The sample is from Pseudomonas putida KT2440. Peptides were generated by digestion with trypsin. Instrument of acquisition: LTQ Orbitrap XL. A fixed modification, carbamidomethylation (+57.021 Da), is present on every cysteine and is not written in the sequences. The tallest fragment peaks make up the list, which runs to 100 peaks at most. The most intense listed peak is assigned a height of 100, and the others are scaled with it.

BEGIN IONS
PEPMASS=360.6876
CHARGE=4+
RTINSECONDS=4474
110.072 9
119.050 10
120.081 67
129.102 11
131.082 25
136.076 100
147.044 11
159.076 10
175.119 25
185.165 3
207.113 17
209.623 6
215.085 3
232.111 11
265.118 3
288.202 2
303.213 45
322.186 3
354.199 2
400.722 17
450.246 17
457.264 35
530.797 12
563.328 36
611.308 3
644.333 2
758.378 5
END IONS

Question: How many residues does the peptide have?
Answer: Peptide length = 11 residues.

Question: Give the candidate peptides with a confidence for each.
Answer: YESFLRPEDKR
Posterior probability: 0.99
Not ruled out: none

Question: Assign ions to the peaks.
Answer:
120.08 F immonium
136.08 Y immonium
175.12 y1
209.62 y3^2+
265.12 a2
303.21 y2
354.20 y8^3+
400.72 y6^2+
457.26 y7^2+
530.80 y8^2+
644.33 y5

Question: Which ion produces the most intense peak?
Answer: m/z 136.076: Y immonium, the immonium ion of tyrosine.

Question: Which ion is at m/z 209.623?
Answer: m/z 209.623 represents y3^2+, namely the last 3 residues (DKR), charge 2+.

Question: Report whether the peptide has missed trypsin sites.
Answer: 1 altogether: after K10.